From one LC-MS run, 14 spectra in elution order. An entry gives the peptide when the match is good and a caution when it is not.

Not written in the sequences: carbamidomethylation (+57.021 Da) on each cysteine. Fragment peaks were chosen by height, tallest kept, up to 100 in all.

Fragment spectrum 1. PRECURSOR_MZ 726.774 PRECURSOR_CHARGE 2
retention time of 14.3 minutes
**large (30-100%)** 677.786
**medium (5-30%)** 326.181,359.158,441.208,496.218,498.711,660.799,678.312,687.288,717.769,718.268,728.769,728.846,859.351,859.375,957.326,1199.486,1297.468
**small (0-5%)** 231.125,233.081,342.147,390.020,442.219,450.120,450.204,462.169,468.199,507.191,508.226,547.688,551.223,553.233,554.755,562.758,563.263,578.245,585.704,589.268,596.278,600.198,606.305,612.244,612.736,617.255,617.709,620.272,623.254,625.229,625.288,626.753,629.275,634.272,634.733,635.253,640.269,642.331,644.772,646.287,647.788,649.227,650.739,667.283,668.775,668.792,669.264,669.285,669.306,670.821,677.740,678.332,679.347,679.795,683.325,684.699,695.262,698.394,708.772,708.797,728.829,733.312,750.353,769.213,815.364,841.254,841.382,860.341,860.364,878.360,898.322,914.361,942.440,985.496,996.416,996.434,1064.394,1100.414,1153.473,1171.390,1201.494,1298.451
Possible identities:
* DDKHGS[Phospho]YEDAVH - 99%
Molecular formula: C57H82N17O26P | Explained intensity: 47% | Species: Homo sapiens | Specificity: one end was not made by the enzyme
Fragment assignments:
326.181: y3
359.158: b3
441.208: y4
496.218: b4
498.711: y9-H3PO4²⁺
553.233: b5
562.758: y10-H3PO4²⁺
563.263: y10-H3PO4²⁺+i
620.272: y11-H3PO4²⁺
669.264: y11²⁺
677.786: p-H3PO4²⁺
717.769: p-H2O²⁺
718.268: p-NH3²⁺
733.312: y6
859.351: y8-H3PO4
914.361: b8-H3PO4
957.326: y8
996.416: y9-H3PO4
1100.414: b10-H3PO4
1199.486: b11-H3PO4
1297.468: b11

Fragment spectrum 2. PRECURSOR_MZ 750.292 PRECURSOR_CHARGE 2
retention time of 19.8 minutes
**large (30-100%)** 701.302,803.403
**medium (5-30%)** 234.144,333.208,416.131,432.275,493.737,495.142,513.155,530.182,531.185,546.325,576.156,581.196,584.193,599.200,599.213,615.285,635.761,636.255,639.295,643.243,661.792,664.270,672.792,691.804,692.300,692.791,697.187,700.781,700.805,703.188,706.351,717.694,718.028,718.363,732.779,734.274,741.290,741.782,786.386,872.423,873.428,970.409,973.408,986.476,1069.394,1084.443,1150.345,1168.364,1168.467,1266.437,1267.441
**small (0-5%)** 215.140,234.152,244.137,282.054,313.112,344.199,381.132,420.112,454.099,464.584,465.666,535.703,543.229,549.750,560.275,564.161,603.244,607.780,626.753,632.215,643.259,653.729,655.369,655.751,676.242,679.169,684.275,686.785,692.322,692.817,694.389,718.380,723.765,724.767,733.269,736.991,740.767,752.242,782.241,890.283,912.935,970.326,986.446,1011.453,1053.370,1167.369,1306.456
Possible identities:
* GDGGENS[Phospho]PCNVVSK - 99%
Molecular formula: C55H91N18O27PS | Explained intensity: 57% | Species: Homo sapiens | Specificity: one end was not made by the enzyme
Fragment assignments:
234.144: y2
333.208: y3
432.275: y4
493.737: y9-H3PO4²⁺
513.155: b6-NH3
530.182: b6
546.325: y5
599.200: b7-H3PO4
615.285: y12-H3PO4²⁺
626.753: y11-H2O²⁺
635.761: y11²⁺
655.751: y12-NH3²⁺
664.270: y12²⁺
672.792: y13-H3PO4²⁺
679.169: b7-H2O
697.187: b7
701.302: p-H3PO4²⁺
706.351: y6
741.290: p-H2O²⁺
741.782: p-NH3²⁺
786.386: y7-NH3
803.403: y7
872.423: y8-H3PO4
873.428: y8-H3PO4+i
970.326: b10-H3PO4
970.409: y8
986.476: y9-H3PO4
1069.394: b11-H3PO4
1084.443: y9
1150.345: b11-NH3
1167.369: b11
1168.364: b11+i
1168.467: b12-H3PO4
1266.437: b12
1267.441: b12+i

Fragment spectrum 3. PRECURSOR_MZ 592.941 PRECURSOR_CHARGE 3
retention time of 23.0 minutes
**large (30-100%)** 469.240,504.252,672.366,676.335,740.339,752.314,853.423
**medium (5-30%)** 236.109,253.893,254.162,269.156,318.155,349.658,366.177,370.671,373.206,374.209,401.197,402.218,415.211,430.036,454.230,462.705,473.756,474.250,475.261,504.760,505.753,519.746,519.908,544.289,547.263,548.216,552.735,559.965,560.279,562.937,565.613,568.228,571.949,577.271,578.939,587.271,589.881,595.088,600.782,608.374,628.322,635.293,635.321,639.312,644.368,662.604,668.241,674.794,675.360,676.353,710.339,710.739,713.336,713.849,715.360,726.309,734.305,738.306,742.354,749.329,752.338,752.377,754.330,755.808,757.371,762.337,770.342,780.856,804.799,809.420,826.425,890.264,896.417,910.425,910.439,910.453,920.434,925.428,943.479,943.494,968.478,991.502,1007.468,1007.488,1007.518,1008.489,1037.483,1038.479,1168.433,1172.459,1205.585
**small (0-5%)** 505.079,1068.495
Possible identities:
* RPHT[Phospho]PTPGIYM[Oxidation]GRPT - 95%
Molecular formula: C74H118N23O24PS | Explained intensity: 35% | Species: Homo sapiens | Specificity: one end was not made by the enzyme
Fragment assignments:
254.162: b2
370.671: y6²⁺
373.206: b3-H2O
462.705: b8²⁺
474.250: b4-H3PO4
504.252: y9²⁺
560.279: p-H3PO4³⁺
577.271: y5
587.271: p-NH3³⁺
600.782: b10²⁺
672.366: b6-H3PO4
676.335: y6-CH4SO
713.336: y13-H3PO4²⁺
740.339: y6
752.314: b6-H2O
762.337: y13²⁺
770.342: b6
780.856: b13²⁺
826.425: b8-H3PO4
853.423: y7
910.439: y8
943.494: y9-CH4SO
1007.488: y9
1037.483: b9
1205.585: y11

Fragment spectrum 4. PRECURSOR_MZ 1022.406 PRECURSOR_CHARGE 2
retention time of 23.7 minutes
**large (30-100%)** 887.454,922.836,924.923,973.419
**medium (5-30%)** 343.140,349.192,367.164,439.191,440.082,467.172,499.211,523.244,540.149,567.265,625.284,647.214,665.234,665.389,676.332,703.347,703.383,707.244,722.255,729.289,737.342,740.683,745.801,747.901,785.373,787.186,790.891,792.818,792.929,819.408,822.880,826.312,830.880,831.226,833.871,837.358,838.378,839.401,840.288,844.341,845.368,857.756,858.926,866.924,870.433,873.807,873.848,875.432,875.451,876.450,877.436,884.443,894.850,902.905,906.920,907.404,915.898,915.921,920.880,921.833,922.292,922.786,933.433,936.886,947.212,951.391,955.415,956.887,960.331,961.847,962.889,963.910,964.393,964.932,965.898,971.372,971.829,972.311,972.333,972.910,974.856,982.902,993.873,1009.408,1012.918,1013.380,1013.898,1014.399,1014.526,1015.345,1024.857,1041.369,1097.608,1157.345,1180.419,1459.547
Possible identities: no peptide assigned

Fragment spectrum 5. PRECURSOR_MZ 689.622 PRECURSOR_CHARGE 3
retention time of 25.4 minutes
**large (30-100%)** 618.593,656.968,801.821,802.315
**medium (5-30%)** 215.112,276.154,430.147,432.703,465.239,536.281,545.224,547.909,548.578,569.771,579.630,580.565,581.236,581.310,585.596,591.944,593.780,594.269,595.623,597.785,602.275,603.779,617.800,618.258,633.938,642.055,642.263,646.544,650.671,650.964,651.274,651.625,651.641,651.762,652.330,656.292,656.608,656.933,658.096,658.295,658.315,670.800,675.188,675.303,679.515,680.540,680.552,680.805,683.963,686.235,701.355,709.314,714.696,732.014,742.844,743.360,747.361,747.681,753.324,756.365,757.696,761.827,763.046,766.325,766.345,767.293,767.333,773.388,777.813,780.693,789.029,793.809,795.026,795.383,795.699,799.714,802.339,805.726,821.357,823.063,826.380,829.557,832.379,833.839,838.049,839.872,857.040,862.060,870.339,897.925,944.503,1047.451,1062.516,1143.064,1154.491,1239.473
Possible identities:
* VDLHADDSRIS[Phospho]EDETER - 10%
* VDLHADDS[Phospho]RISEDETER - 10%
* VDLHADDSRISEDET[Phospho]ER - 10%
Fragment assignments for the leading candidate:
465.239: b4
536.281: b5
580.565: y14³⁺
602.275: y10-H3PO4²⁺
618.258: y15³⁺
642.263: y10-H2O²⁺
651.274: y10²⁺
656.608: y16³⁺
656.968: p-H3PO4³⁺
683.963: p-NH3³⁺
766.345: b7
801.821: y13²⁺
802.315: y13²⁺+i
821.357: y14-H3PO4²⁺
870.339: y14²⁺

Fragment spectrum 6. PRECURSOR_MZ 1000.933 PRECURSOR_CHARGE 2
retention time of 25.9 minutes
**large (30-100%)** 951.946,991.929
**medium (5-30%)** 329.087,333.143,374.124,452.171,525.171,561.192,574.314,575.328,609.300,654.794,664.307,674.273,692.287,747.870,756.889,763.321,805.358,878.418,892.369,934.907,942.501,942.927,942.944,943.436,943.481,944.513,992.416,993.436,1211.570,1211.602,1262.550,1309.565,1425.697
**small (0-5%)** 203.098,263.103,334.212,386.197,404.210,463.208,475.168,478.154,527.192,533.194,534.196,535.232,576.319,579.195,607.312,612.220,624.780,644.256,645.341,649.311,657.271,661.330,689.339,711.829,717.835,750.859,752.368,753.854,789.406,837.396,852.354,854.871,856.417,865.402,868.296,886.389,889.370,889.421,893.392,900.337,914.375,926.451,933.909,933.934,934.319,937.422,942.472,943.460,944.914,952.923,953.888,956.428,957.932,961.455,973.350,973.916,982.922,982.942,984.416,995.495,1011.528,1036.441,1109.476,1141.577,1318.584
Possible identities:
* ETCSTLAES[Phospho]PRN[Deamidated]GLQEK - 40%
Fragment assignments:
203.098: a2
386.197: y3-H2O
404.210: y3
478.154: b4
561.192: b5-H2O
574.314: y5
579.195: b5
674.273: b6-H2O
689.339: y6
692.287: b6
711.829: y12²⁺
763.321: b7
892.369: b8
942.501: y8
951.946: p-H3PO4²⁺
991.929: p-H2O²⁺
992.416: p-NH3²⁺
1109.476: y9
1211.602: y11-H3PO4
1309.565: y11

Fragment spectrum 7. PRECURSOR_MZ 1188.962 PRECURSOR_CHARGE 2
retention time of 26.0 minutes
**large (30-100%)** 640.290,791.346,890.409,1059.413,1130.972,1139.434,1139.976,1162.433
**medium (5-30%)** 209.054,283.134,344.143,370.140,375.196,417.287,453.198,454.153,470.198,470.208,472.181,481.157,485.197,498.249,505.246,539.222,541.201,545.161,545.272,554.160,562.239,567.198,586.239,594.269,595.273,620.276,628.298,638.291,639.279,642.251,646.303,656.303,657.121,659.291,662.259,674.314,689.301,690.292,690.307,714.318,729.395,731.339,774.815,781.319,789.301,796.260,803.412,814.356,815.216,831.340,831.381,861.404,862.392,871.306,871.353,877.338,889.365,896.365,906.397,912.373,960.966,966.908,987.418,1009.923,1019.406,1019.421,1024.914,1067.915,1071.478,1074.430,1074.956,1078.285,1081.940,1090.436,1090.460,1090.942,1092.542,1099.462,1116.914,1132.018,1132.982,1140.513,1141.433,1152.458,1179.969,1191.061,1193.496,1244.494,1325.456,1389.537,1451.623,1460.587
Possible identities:
* NQSGTSVGTDEES[Phospho]DVTQEEER - 55%
* NQSGTSVGT[Phospho]DEESDVTQEEER - 15%
* NQSGTS[Phospho]VGTDEESDVTQEEER - 5%
Fragment assignments for the leading candidate:
370.140: b4-NH3
470.198: b5-H2O
562.239: y4
642.251: y10-H2O²⁺
656.303: b7-H2O
674.314: b7
690.307: y5
714.318: b8-NH3
731.339: b8
774.815: y13-H3PO4²⁺
791.346: y6
814.356: b9-H2O
890.409: y7
896.365: y16-H3PO4²⁺
987.418: y8-H2O
1059.413: b11-NH3
1067.915: y19²⁺
1139.976: p-H3PO4²⁺
1179.969: p-H2O²⁺
1389.537: b14-H3PO4

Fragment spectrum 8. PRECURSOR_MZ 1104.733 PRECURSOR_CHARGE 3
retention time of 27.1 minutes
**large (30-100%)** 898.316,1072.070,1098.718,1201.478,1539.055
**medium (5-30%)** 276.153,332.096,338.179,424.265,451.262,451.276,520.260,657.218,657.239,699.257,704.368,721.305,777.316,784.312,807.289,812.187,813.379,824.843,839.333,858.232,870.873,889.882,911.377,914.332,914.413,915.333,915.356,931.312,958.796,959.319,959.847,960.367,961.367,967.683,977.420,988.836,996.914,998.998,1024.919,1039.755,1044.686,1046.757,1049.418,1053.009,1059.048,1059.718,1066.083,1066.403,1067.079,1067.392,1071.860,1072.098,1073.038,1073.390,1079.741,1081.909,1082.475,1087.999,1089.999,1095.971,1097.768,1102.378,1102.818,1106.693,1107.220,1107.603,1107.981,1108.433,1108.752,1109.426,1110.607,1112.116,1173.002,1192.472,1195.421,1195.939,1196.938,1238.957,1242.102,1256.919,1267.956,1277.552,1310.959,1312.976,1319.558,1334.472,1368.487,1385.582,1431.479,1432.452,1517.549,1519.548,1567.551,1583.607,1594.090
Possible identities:
* HVTLPSS[Phospho]PRS[Phospho]NT[Phospho]PMGDKDDDDDDDADEK - 50%
* HVTLPS[Phospho]SPRS[Phospho]NT[Phospho]PMGDKDDDDDDDADEK - 10%
* HVTLPS[Phospho]S[Phospho]PRS[Phospho]NTPMGDKDDDDDDDADEK - 10%
* HVTLPS[Phospho]S[Phospho]PRSNT[Phospho]PMGDKDDDDDDDADEK - 5%
Fragment assignments for the leading candidate:
276.153: y2
338.179: b3
451.262: b4
704.368: b7-H3PO4
807.289: y7
898.316: y16²⁺
988.836: y17²⁺
1059.048: y27³⁺
1072.070: p-H3PO4³⁺
1098.718: p-H2O³⁺
1195.939: b20²⁺
1310.959: b22²⁺
1368.487: b23²⁺
1431.479: y24²⁺
1517.549: b12
1539.055: y27-H3PO4²⁺
1567.551: y14

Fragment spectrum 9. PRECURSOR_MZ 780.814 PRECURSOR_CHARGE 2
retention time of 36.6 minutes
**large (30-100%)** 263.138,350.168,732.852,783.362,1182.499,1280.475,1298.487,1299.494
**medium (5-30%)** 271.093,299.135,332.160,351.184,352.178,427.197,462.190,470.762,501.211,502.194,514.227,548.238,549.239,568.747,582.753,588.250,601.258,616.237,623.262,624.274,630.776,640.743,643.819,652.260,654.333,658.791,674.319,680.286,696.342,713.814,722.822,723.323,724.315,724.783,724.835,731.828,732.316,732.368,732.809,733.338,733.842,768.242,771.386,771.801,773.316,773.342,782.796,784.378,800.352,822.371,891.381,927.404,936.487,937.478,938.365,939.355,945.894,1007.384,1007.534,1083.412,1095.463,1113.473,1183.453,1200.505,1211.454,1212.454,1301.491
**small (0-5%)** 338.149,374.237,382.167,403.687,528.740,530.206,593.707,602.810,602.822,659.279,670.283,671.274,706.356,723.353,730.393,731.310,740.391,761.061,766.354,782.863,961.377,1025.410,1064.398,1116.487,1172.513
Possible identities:
* THSTSSS[Phospho]LGSGESPF - 90%
* THSTSS[Phospho]SLGSGESPF - 10%
Molecular formula: C61H94N17O29P | Explained intensity: 51% | Species: Homo sapiens | Specificity: one end was not made by the enzyme
Fragment assignments for the leading candidate:
263.138: y2
332.160: y3-H2O
350.168: y3
427.197: b4
514.227: b5
601.258: b6
623.262: y6
640.743: b13-H2O²⁺
670.283: b7-H3PO4
680.286: y7
731.828: p-H3PO4²⁺
768.242: b7
771.801: p-H2O²⁺
783.362: b8-H3PO4
927.404: b10-H3PO4
938.365: b9
1007.384: b10-H2O
1025.410: b10
1064.398: b11-H2O
1113.473: b12-H3PO4
1183.453: a12
1200.505: b13-H3PO4
1211.454: b12
1212.454: b12+i
1280.475: b13-H2O
1298.487: b13
1299.494: b13+i

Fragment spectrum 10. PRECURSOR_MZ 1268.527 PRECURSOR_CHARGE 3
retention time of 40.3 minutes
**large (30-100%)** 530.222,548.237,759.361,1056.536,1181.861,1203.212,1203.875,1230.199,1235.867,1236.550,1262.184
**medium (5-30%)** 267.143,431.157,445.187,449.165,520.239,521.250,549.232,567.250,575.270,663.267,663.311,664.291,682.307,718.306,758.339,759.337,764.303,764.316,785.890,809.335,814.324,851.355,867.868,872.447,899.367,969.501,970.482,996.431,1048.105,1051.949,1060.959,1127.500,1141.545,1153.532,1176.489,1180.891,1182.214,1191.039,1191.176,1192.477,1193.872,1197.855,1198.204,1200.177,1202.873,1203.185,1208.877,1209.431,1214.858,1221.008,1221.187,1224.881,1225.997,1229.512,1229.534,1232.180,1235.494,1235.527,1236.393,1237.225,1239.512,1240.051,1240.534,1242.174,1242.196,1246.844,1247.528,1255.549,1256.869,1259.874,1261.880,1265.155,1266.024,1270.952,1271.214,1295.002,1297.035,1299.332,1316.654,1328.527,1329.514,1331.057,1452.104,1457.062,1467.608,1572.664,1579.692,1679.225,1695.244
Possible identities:
* M[Oxidation]AETVDTSEMVN[Deamidated]GATEQRTS[Phospho]S[Phospho]KESSPIPSPTSDR via the M+1 peak - 30%
* M[Oxidation]AETVDTSEMVNGATEQ[Deamidated]RTS[Phospho]S[Phospho]KESSPIPSPTSDR via the M+1 peak - 20%
* M[Oxidation]AETVDTSEMVNGATEQRTSS[Phospho]KES[Phospho]SPIPSPTSDR via the M+2 peak - 10%
* M[Oxidation]AETVDTSEMVNGATEQRTSSKES[Phospho]S[Phospho]PIPSPTSDR via the M+2 peak - 5%
Fragment assignments for the leading candidate:
431.157: b4-H2O
449.165: b4
530.222: b5-H2O
548.237: b5
575.270: y5
663.267: b6
759.361: y7
764.316: b7
851.355: b8
867.868: y15²⁺
872.447: y8
969.501: y9
996.431: y17²⁺
1051.949: y18-NH3²⁺
1056.536: y10
1192.477: b11-H2O
1235.527: p-H3PO4³⁺
1235.867: p-H3PO4³⁺+i
1239.512: y22²⁺
1262.184: p-H2O³⁺
1297.035: y23²⁺
1457.062: b26-H2O²⁺
1467.608: y26-H2O²⁺
1679.225: y31-H3PO4²⁺

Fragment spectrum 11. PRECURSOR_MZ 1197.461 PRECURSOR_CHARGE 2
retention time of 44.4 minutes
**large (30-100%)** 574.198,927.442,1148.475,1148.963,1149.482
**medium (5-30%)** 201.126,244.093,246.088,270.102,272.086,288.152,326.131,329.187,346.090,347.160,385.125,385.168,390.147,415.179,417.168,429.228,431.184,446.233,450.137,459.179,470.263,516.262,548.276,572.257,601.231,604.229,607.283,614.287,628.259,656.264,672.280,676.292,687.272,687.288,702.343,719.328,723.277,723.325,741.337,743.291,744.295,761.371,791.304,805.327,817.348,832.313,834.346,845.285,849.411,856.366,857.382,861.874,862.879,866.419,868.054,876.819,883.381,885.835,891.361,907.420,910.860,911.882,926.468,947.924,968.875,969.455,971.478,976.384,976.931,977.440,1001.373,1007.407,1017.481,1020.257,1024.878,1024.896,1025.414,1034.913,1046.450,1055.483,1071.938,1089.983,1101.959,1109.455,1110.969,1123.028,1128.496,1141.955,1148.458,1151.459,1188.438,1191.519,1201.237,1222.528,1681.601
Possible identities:
* DDDIDLFGS[Phospho]DDEEESEEAKR - 60%
* DDDIDLFGSDDEEES[Phospho]EEAKR - 5%
Fragment assignments for the leading candidate:
346.090: b3
459.179: b4
574.198: b5
687.288: b6
702.343: y6-NH3
805.327: y14-H3PO4²⁺
834.346: b7
861.874: y15-H3PO4²⁺
891.361: b8
910.860: y15²⁺
977.440: y8
1148.475: p-H3PO4²⁺
1188.438: p-H2O²⁺

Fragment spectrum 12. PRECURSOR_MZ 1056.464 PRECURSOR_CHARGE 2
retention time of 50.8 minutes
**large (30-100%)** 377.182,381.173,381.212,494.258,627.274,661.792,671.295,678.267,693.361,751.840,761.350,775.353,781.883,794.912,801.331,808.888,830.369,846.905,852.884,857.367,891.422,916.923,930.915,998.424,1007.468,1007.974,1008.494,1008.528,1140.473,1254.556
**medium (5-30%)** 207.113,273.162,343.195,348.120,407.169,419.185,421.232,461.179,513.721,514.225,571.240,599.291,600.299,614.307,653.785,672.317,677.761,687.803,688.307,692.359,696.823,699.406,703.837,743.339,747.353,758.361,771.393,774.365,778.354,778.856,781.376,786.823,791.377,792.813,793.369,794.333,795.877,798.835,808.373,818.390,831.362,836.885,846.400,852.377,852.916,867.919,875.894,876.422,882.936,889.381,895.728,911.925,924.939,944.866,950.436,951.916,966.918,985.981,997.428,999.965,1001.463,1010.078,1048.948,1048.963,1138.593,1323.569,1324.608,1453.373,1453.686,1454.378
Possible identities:
* FVQDHFDHNIS[Phospho]PTIGASF - 75%
Fragment assignments:
381.173: y4
494.258: y5
661.792: b11-H3PO4²⁺
692.359: y7
743.339: y13²⁺
774.365: b6
801.331: b13-NH3²⁺
857.367: b14-H2O²⁺
889.381: b7
924.939: b17-H3PO4²⁺
1007.468: p-H3PO4²⁺
1007.974: p-H3PO4²⁺+i
1140.473: b9

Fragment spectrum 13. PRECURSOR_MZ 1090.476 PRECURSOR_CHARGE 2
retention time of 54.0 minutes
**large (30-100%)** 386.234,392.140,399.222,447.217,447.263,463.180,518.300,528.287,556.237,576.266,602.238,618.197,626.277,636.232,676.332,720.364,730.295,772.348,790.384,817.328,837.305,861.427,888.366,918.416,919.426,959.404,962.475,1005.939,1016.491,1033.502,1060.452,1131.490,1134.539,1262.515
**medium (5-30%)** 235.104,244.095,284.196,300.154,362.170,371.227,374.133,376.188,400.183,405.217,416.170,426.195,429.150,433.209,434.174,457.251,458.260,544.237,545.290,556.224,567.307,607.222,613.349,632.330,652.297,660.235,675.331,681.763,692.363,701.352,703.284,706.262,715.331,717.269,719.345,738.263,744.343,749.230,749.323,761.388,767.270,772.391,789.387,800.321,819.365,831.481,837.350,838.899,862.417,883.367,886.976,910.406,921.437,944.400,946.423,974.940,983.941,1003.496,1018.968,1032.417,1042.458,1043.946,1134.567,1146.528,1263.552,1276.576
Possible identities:
* VALDFENEMATAASSSS[Phospho]LEK - 95%
Molecular formula: C88H143N22O38PS | Explained intensity: 39% | Specificity: one end was not made by the enzyme
Fragment assignments:
284.196: b3
300.154: internal-ALD
371.227: y3-H2O
376.188: internal-LDF
399.222: b4
458.260: y4-H3PO4
528.287: b5-H2O
545.290: y5-H3PO4
556.237: y4
632.330: y6-H3PO4
675.331: b6
719.345: y7-H3PO4
730.295: y6
772.348: b7-NH3
790.384: y8-H3PO4
817.328: y7
861.427: y9-H3PO4
888.366: y8
918.416: b8
959.404: y9
962.475: y10-H3PO4
1032.417: b9-NH3
1033.502: y11-H3PO4
1060.452: y10
1131.490: y11
1262.515: y12

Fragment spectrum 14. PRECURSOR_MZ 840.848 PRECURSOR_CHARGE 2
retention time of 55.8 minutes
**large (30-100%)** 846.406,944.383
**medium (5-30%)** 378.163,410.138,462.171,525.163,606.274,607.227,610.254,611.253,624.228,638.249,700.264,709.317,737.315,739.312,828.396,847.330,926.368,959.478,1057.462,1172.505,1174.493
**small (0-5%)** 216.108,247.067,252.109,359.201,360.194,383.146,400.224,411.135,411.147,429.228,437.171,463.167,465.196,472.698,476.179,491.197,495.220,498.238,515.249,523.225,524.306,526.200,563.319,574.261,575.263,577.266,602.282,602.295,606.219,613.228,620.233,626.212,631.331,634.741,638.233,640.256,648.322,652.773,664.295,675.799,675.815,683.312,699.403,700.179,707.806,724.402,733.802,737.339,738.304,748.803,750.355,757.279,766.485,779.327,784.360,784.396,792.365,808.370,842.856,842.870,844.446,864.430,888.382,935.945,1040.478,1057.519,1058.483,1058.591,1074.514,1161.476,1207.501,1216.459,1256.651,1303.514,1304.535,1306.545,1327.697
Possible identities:
* VDYMDLPFSSS[Phospho]PSR - 90%
Molecular formula: C70H106N17O27PS | Explained intensity: 57% | Species: Homo sapiens | Specificity: one end was not made by the enzyme
Fragment assignments:
359.201: y3
378.163: b3
410.138: internal-DYM
472.698: y8²⁺
491.197: b4-H2O
515.249: y5-H3PO4
525.163: internal-DYMD
526.200: y4
602.295: y6-H3PO4
606.219: b5-H2O
613.228: y5
624.228: b5
700.264: y6
709.317: a6
733.802: y12²⁺
737.315: b6
846.406: y8-H3PO4
847.330: y7
926.368: y8-H2O
944.383: y8
959.478: y9-H3PO4
1057.462: y9
1074.514: y10-H3PO4
1172.505: y10
1303.514: y11

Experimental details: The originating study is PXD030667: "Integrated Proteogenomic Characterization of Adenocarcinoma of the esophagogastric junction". The analysed material came from Homo sapiens. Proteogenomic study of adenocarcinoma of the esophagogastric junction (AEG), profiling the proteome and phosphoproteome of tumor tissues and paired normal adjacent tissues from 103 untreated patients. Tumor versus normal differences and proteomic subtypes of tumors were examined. The proteins underwent trypsin digestion. The instrument used was autoflex.